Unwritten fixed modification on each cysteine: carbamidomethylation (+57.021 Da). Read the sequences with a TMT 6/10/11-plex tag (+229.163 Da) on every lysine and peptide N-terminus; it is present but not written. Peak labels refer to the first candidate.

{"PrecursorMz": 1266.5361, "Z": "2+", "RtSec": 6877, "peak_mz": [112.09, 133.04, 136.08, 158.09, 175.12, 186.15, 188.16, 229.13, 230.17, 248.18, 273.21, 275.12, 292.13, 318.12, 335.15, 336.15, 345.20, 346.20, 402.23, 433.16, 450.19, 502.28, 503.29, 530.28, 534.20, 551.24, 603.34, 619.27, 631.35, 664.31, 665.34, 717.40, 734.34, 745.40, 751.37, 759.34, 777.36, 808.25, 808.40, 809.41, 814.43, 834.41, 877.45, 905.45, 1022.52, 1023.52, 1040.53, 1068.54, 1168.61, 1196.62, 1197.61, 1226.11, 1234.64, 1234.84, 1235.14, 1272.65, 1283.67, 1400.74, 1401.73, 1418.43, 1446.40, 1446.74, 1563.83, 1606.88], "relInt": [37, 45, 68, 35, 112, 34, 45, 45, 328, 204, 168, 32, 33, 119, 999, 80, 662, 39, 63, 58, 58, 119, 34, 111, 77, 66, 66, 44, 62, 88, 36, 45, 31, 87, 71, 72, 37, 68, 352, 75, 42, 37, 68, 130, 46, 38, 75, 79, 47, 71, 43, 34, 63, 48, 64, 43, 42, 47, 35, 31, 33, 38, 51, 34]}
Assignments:
175.12  y1 +R
335.15  y2 +C
450.19  y3 +D
551.24  y4 +T
664.31  y5 +I
751.37  y6 +S
814.43  y13(2+)
345.20  b1 +N(deam)
402.23  b2 +G
530.28  b3 +Q
631.35  b4 +T
745.40  b5 +N
905.45  b6 +C
1196.62  b8 +YQ
1283.67  b9 +S
158.09  y1-NH3
318.12  y2-NH3
433.16  y3-NH3
534.20  y4-NH3
734.34  y6-NH3
502.28  a3
603.34  a4
717.40  a5
877.45  a6
1040.53  a7
1168.61  a8
136.08  immonium Y
665.34  y5 M+1
1197.61  b8 M+1
Peptide matches:
1) N(deam)GQTNCYQSYSTM(ox)SITDCR: confident
Modifications: deamidation on N1 and oxidation on M13; Formula: C98[13C]4H159N28[15N]O40S3; Calculated mass: 2531.0566 Da; Error: +0.4 ppm; Intensity explained: 59%; Cleavages seen: 14 of 18; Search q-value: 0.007; Organism: Bos taurus; Neutral mass: 2531.058 Da; Order taken from the database: Y7-Q8, Y10-M13

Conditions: The sample analysed here came from Mus musculus. Sample conditions: strain: FVB; material: embryo lysate; time: embryonic day 11.5; extract: 4xS1m aptamer RNA pulldown, RNase A eluate. Protease used: trypsin. How were the spectra acquired? On LTQ Orbitrap Elite, using HCD. The fragment scans are low resolution (about ±0.5 m/z).